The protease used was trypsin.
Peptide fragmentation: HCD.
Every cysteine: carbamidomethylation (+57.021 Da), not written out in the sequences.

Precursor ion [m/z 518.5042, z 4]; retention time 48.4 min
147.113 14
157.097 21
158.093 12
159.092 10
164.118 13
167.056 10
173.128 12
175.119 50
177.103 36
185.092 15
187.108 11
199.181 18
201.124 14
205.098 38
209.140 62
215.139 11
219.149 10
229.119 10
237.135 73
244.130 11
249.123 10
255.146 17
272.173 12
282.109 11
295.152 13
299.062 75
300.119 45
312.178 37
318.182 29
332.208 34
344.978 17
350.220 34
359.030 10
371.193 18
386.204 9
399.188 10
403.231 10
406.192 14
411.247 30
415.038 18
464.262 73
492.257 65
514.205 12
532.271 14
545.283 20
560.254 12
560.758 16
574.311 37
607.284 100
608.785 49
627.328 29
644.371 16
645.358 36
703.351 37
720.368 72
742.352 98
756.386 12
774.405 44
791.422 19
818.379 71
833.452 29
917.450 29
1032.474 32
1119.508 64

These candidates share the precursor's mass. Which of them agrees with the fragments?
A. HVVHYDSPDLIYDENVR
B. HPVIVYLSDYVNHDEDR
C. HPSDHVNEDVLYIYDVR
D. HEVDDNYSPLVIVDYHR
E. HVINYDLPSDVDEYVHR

Result: E, HVINYDLPSDVDEYVHR.

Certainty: 99%
Identified fragments: 157.097 [int. PS-CO]; 158.093 [y1-NH3+]; 175.119 [y1+]; 185.092 [int. PS]; 201.124 [int. DL-CO]; 209.140 [a2+]; 229.119 [int. DL]; 237.135 [b2+]; 282.109 [int. PSD-H2O]; 295.152 [y2-NH3+]; 300.119 [int. PSD]; 312.178 [y2+]; 332.208 [b3-H2O+]; 350.220 [b3+]; 399.188 [int. PSDV]; 406.192 [y10+++]; 411.247 [y3+]; 464.262 [b4+]; 560.254 [y9++]; 560.758 [y9++ M+1]; 574.311 [y4+]; 608.785 [y10++]; 627.328 [b5+]; 703.351 [y5+]; 742.352 [b6+]; 818.379 [y6+]; 917.450 [y7+]; 1032.474 [y8+]; 1119.508 [y9+]
Probably mixed in: MASTAAFVELEQGAK (3+, m/z 518.26): 147.113 [y1+]; 403.231 [y4+]; 532.271 [y5+]; 645.358 [y6+]; 774.405 [y7+]